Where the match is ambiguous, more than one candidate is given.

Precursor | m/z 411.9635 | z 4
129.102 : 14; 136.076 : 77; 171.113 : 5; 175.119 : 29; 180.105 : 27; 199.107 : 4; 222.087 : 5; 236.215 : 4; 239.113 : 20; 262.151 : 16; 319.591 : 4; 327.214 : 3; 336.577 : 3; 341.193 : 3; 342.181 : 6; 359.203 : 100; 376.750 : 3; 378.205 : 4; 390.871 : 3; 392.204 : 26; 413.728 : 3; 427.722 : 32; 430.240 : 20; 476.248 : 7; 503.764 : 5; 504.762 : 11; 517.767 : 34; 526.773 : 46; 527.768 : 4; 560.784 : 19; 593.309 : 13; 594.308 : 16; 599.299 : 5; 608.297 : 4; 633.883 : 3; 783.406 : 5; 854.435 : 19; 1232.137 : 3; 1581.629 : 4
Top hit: THGRPPHAPTYAPSR (firm, 99%)
Formula: C72H109N25O20 | Monoisotopic mass: 1643.8281 Da | Backbone bonds with an ion: 9 of 14 | Organism: Paracoccus denitrificans | Residues the ladder does not order: T1-H2, G3-H7
Peak assignments: 136.076: immonium Y | 171.113: int(PT-CO) | 175.119: y1 | 180.105: y3^2 | 199.107: int(PT) | 239.113: b2 | 262.151: y2 | 341.193: y3-H2O | 342.181: y3-NH3 | 359.203: y3 | 392.204: b7^2 | 427.722: b8^2 | 430.240: y4 | 476.248: b9^2 | 517.767: b10-H2O^2 | 526.773: b10^2 | 593.309: y5 | 599.299: b11-H2O^2 | 783.406: b7 | 854.435: b8

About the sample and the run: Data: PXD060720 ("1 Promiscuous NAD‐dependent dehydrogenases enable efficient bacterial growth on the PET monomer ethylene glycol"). Organism(s): Paracoccus denitrificans SD1. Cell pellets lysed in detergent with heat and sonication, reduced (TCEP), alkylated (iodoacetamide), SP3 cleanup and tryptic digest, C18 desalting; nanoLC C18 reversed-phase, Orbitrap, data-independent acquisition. Experimental condition: material: cells. Proteins were proteolysed with trypsin. These are HCD spectra acquired on Orbitrap Exploris 480.